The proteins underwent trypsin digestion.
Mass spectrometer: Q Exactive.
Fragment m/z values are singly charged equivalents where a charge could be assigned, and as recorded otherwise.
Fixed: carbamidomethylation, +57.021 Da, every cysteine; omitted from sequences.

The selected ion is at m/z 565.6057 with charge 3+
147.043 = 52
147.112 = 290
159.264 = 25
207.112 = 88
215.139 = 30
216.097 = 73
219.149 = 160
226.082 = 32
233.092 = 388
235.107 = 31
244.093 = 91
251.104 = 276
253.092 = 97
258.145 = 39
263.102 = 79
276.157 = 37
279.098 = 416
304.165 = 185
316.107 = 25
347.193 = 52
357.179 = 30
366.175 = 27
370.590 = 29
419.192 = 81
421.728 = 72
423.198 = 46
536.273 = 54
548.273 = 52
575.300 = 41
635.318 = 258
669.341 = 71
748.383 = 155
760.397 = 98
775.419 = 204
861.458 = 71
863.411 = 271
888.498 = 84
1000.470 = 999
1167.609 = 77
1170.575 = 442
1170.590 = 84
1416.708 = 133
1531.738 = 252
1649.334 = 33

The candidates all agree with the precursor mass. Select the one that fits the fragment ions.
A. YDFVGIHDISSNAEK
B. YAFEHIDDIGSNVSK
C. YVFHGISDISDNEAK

The answer is A. Number of matched b and y ions: 11 for A, 3 for B and 3 for C.

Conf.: confident, 99%
Fragment matches:
147.112 → y1
235.107 → int(DF-CO)
251.104 → a2
253.092 → int(HD)
258.145 → y2-H2O
263.102 → int(DF)
276.157 → y2
279.098 → b2
304.165 → int(FVG)
347.193 → y3
366.175 → int(IHD)
419.192 → int(DFVG)
423.198 → int(GIHD)
548.273 → y5
748.383 → y7
863.411 → y8
1000.470 → y9
1170.575 → y11
1416.708 → y13
1531.738 → y14